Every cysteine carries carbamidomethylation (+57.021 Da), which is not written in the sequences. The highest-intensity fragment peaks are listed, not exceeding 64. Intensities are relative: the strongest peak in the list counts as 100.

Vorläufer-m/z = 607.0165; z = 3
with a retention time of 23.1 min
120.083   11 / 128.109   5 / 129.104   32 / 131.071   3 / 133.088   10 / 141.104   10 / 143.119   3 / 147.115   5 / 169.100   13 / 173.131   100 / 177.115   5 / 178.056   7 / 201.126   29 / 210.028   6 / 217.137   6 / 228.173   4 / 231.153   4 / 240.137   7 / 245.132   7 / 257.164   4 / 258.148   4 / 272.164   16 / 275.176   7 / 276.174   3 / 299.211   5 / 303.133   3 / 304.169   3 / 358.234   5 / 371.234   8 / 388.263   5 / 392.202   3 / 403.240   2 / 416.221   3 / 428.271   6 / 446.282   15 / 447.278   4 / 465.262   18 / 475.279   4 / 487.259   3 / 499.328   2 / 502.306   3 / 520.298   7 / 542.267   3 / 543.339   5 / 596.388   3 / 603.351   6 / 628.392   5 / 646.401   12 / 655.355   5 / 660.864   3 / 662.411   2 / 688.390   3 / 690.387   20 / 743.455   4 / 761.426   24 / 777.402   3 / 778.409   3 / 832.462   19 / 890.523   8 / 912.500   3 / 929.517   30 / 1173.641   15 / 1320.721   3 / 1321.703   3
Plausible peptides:
#1 SIAVKFPFPAASTNLQK	0.90
PTMs: none
Chemical formula: C85H135N21O23
Error: +13.0 ppm
Matched intensity: 83%
Species: Mus musculus
Neutral mass: 1818.028 Da
Stretches of unproven order: S1-I2
Peaks accounted for: a2 = 173.131, y1-H2O = 129.104, y9 = 929.517, b2 = 201.126, y7 = 761.426, y6 = 690.387, y8 = 832.462, y9^2 = 465.262, b3 = 272.164, y11 = 1173.641, internal AVKF = 446.282, internal PA = 169.100, b6 = 646.401, immonium F = 120.083, internal PA-CO = 141.104, b8 = 890.523, b4 = 371.234, internal KFPF = 520.298, y2 = 275.176, internal FP = 245.132, internal PAA = 240.137, y5 = 603.351, internal FP-CO = 217.137, y3 = 388.263, y1 = 147.115, internal AVK = 299.211, b6-H2O = 628.392, y2-H2O = 257.164, y2-NH3 = 258.148, b7 = 743.455, internal VK = 228.173, internal FPF = 392.202, y12 = 1320.721, y4 = 502.306, internal STNL = 416.221, y12^2 = 660.864, internal STN = 303.133, internal PAASTN = 542.267, internal KF = 276.174, b5 = 499.328

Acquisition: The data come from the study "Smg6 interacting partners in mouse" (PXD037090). The sample was prepared from Mus musculus. Conditions of this sample: material: testis lysate; treatment: immunoprecipitation with anti-SMG7. Digestion enzyme: trypsin. Instrument: LTQ Orbitrap Elite, HCD.